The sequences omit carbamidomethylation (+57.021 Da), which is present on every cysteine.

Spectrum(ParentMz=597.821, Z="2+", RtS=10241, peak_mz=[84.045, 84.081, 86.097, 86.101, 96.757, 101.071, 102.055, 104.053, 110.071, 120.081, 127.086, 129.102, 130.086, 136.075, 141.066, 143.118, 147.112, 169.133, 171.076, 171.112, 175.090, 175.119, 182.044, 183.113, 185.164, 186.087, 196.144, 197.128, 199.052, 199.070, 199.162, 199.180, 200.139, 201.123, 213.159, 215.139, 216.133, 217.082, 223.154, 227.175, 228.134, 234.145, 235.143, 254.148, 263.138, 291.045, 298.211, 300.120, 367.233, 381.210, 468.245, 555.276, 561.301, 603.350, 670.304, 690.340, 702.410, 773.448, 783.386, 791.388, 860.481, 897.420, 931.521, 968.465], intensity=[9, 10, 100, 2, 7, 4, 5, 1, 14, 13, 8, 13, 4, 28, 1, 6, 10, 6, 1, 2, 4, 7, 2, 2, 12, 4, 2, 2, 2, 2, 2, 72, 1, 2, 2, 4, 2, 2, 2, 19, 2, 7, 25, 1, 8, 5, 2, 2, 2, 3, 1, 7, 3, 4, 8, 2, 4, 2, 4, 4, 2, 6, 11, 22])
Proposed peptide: LIANLDSSFSK, probability 0.99
Modified residues: none
Chemical formula: C53H87N13O18
Matched intensity: 58%
Cleavages seen: 9 of 10
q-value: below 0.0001
From protein: Methyltransferase type 11 domain-containing protein (TRIADDRAFT_57054, B3S0H9)
Fragment annotation: imm. K-NH3 (84.081); imm. L/I (86.097); imm. F (120.081); y(1)-H2O (129.102); y(1)-NH3 (130.086); y(1) (147.112); internal-AN (186.087); a(2) (199.180); internal-NL-CO (200.139); y(2)-H2O (216.133); b(2) (227.175); internal-NL (228.134); y(2) (234.145); b(3) (298.211); y(3) (381.210); y(4) (468.245); y(5) (555.276); y(6) (670.304); y(7) (783.386); y(8) (897.420); y(9) (968.465)

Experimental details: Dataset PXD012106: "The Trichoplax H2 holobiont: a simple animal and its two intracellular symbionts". This one is from Trichoplax sp. H2. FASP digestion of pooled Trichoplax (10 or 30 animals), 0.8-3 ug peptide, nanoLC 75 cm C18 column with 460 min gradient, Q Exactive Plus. Sample conditions: material: whole animals. The digest was prepared with trypsin. Note that fragmentation was by HCD.